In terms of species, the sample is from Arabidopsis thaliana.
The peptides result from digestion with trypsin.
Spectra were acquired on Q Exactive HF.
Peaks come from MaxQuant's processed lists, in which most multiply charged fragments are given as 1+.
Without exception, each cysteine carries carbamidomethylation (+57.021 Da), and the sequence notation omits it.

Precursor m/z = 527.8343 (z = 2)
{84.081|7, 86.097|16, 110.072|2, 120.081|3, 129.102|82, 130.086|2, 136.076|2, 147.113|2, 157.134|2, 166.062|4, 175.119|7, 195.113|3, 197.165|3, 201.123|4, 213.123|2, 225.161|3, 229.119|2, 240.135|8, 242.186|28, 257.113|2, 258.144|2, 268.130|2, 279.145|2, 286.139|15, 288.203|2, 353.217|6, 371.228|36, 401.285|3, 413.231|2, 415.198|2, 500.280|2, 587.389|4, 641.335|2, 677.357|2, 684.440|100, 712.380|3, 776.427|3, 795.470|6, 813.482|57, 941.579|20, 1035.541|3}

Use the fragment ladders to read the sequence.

The precursor at m/z 527.8343, charge 2+, has a neutral mass of 1053.654 Da.

y ions, from the C-terminus, starting at water plus a proton (19.018):
y1 175.119: +156.101 = R
y2 288.203: +113.084 = L/I
y3 401.285: +113.082 = L/I
y5 587.389: +186.104 = possibly S + V
y6 684.440: +97.051 = P
y7 813.482: +129.042 = E
y8 941.579: +128.097 = K
From: last y ion; to: whole peptide (MH+); difference: 113.08 = L/I

The b ions, taken from the N-terminus, build up from a proton (1.007):
b2 242.186: +241.179 = possibly K + L/I
b3 371.228: +129.042 = E

What the steps support is LKEP[gap 186.104]LLR; they leave the rest open. L is written for L/I.

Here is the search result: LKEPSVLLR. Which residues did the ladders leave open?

Gap 186.104 -> SV (186.100)
Total: 1053.655 Da calculated, 1053.654 Da from the precursor.

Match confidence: 99%
Peaks accounted for: 84.081 is imm K-17, 86.097 is imm L/I, 175.119 is y1, 225.161 is b2-17, 240.135 is internal KE-18, 242.186 is b2, 258.144 is internal KE, 288.203 is y2, 353.217 is b3-18, 371.228 is b3, 401.285 is y3, 587.389 is y5, 684.440 is y6, 795.470 is y7-18, 813.482 is y7, 941.579 is y8